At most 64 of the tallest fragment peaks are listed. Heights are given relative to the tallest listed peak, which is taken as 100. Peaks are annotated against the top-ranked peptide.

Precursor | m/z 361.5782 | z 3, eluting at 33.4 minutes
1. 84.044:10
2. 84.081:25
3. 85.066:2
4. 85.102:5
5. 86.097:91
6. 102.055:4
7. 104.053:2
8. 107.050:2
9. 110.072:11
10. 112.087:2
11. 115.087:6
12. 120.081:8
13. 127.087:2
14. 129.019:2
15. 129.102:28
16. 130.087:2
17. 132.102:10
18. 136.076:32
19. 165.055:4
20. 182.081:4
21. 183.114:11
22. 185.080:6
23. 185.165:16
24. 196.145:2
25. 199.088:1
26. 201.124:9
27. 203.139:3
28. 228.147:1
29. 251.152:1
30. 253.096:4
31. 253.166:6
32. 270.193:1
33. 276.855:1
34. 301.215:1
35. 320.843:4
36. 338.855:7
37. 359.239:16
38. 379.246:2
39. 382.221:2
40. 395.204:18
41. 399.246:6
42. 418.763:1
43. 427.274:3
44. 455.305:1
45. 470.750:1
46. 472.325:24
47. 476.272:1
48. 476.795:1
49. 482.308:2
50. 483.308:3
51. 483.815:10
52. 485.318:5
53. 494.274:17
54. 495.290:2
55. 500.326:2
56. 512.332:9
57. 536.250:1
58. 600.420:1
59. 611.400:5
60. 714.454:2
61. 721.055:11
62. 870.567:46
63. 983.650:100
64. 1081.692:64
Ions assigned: 132.102 is y(1), 203.139 is y(2), 359.239 is y(3), 472.325 is y(4), 600.420 is y(5), 870.567 is y(7), 983.650 is y(8), 483.308 is b(4), 611.400 is b(5), 427.274 is y(7)-NH3++, 483.815 is y(8)-NH3++, 185.165 is a(2), 228.147 is internal-RA, 270.193 is internal-IR, 399.246 is internal-RNK, 512.332 is internal-IRNK, 84.081 is imm. K-NH3, 86.097 is imm. L/I, 112.087 is imm. R-NH3
Match: VIRNKIRAI (prob. 99%)
Theoretical neutral mass: 1081.7084 Da | Explained intensity: 54% | Protein: Protein phosphatase 3 catalytic subunit alpha (PPP3CA, Q08209) | Protein positions: 395-403 | Measured neutral mass: 1081.713 Da | Stretches of unproven order: R3-N4

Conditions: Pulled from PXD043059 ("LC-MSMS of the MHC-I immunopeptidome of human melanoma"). The biological material was derived from Homo sapiens. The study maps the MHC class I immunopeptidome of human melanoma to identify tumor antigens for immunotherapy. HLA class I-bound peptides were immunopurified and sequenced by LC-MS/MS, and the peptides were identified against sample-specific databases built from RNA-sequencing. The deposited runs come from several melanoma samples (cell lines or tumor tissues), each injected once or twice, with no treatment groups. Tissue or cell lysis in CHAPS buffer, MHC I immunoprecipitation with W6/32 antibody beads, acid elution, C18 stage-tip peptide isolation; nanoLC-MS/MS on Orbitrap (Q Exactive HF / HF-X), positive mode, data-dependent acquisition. Digestion: none; peptides measured without protease treatment.